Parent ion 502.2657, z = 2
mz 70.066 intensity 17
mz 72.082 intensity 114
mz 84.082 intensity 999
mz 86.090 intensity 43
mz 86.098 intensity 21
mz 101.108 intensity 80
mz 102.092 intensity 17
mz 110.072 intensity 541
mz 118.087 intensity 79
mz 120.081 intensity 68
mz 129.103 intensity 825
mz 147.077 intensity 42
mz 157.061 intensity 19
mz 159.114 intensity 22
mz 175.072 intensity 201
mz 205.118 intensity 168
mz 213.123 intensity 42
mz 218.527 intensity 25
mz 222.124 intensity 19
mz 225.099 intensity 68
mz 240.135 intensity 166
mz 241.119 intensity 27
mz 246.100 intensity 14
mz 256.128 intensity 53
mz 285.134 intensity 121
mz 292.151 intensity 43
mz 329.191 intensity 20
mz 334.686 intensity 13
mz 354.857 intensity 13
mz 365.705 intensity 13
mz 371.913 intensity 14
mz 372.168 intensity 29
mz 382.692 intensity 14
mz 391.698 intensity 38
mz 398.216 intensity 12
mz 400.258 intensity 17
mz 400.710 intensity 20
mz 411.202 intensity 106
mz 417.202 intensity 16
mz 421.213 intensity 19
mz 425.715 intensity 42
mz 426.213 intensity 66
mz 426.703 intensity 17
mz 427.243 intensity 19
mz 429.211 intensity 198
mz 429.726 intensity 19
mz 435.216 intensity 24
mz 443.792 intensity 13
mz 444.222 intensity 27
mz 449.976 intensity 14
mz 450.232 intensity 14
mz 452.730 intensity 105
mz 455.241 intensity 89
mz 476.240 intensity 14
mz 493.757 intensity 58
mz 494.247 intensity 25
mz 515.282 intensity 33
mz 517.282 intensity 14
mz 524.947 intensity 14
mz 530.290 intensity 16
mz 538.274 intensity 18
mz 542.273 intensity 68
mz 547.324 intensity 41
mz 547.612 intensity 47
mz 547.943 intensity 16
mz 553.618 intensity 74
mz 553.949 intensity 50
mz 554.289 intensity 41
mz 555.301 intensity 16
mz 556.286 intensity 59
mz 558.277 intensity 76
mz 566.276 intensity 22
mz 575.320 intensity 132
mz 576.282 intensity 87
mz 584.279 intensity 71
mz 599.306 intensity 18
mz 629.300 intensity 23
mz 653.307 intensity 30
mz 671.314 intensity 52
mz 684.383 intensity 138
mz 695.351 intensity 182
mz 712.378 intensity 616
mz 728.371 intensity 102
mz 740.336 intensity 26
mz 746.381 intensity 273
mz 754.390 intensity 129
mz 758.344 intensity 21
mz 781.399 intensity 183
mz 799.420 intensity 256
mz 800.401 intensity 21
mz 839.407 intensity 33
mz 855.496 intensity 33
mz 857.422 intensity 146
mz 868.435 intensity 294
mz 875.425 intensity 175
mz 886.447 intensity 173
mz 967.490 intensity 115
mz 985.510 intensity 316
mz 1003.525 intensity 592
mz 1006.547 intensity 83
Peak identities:
118.087 y1
205.118 y2
292.151 y3
429.211 y4
576.282 y5
746.381 y7
875.425 y8
575.320 b5
712.378 b6
799.420 b7
886.447 b8
411.202 y4-H2O
558.277 y5-H2O
728.371 y7-H2O
857.422 y8-H2O
240.135 b2-H2O
241.119 b2-NH3
695.351 b6-NH3
781.399 b7-H2O
391.698 b7-NH3^2
868.435 b8-H2O
435.216 b8-NH3^2
101.108 a1
547.324 a5
684.383 a6
493.757 p-NH3^2
1003.525 p
147.077 internal SS-CO
157.061 internal SS-H2O
175.072 internal SS
225.099 internal HS
285.134 internal FH
372.168 internal FHS
455.241 internal GIFH
72.082 immonium V
84.082 immonium K-NH3
86.098 immonium L/I
110.072 immonium H
120.081 immonium F
Putative peptide: KEGIFHSSV
ID confidence: 0.99
Theoretical neutral mass: 1002.5134 Da | Error: +3.4 ppm | Explained intensity: 69% | Source protein: Pro-interleukin-16 (IL16, Q14005) | Precursor neutral mass: 1002.517 Da

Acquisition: Species sampled: Homo sapiens. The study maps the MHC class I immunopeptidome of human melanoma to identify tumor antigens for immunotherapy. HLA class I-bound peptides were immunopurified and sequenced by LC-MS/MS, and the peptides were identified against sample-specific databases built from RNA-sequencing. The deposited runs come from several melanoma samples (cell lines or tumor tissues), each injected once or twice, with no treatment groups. Sample conditions: extract: MHC class I immunoprecipitated peptides. Take into account that no protease digestion was applied to these peptides. The mass spectrometer used for acquisition was orbitrap.